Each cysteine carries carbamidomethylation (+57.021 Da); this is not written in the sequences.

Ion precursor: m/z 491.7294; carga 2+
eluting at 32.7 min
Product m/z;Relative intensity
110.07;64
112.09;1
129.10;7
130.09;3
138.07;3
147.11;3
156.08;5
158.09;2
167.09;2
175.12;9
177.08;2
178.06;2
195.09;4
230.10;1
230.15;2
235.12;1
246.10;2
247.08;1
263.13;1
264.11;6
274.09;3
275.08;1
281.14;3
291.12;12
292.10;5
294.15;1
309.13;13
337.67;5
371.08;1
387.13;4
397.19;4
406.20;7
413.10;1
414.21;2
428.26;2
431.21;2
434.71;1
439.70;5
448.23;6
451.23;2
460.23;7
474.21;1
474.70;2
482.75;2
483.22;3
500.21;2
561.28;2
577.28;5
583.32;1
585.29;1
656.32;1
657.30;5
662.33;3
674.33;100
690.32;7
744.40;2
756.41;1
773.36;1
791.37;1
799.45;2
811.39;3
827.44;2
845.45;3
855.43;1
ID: NGHPECIR
Certainty: 99%
PTMs: only the fixed ones
Chemical formula: C39H63N15O13S
Calculated monoisotopic mass: 981.4450 Da
Error: -0.8 ppm
Bonds covered: 6 of 7
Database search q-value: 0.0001
Species: Mus musculus
Order taken from the database: C6-I7
Labelled peaks: y5 674.33; immonium H 110.07; b3 309.13; b3-H2O 291.12; y1 175.12; y6++ 406.20; y3 448.23; y4 577.28; y5-NH3 657.30; y5++ 337.67; b3-NH3 292.10; internal-GH 195.09; internal-PEC 387.13; y6-H2O++ 397.19; precursor-NH3++ 483.22; a3 281.14; y6 811.39; internal-GH-CO 167.09; y3-NH3 431.21; y1-NH3 158.09; internal-PECI 500.21; immonium R-NH3 112.09; y5-H2O 656.32; internal-HP 235.12; y7++ 434.71

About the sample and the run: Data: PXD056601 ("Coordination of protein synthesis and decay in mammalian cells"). The sample was taken from Mus musculus. The protease used was trypsin. Recorded with HCD fragmentation (instrument: Orbitrap Exploris 480).